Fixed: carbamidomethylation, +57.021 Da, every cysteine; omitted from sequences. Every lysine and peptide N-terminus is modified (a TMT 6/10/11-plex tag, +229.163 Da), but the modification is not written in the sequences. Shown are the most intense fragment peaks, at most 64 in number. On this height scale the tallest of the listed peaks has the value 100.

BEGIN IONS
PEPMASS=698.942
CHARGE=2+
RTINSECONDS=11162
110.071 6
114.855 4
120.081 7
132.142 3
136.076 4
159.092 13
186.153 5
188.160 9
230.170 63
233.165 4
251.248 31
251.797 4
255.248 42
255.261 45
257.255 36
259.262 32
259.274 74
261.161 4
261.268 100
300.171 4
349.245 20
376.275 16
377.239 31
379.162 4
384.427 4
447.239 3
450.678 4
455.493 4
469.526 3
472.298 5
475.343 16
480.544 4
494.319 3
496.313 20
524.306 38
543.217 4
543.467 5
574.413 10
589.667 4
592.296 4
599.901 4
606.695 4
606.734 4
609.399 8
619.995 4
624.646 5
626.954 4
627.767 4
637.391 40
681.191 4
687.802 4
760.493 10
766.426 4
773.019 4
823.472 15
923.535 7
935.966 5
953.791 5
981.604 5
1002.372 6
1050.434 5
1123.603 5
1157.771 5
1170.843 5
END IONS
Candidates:
  FFLWVVK - 0.99
Modified residues: only the fixed ones
Formula: C67[13C]8H111N11[15N]2O12
Theoretical neutral mass: 1395.8684 Da
Bond coverage: 6 of 6
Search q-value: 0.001
From protein: Growth factor receptor-binding protein 2 (MGAL_10B069296, A0A8B6FJI3)
Residues: 124-130
Taxon: Mytilus galloprovincialis
Measured neutral mass: 1395.869 Da
Residues the ladder does not order: none
Annotation: 120.081 (F immonium), 159.092 (W immonium), 230.170 (tag ion), 349.245 (a1), 376.275 (y1), 377.239 (b1), 447.239 (int FLW), 475.343 (y2), 496.313 (a2), 524.306 (b2), 574.413 (y3), 609.399 (a3), 637.391 (b3), 760.493 (y4), 823.472 (b4)

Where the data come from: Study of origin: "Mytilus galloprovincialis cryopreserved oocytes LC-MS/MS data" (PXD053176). Species sampled: Mytilus galloprovincialis. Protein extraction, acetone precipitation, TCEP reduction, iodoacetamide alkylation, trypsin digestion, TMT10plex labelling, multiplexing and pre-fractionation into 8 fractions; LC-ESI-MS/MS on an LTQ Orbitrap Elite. Protein digestion was performed with trypsin. Mass spectrometer used: LTQ Orbitrap Elite.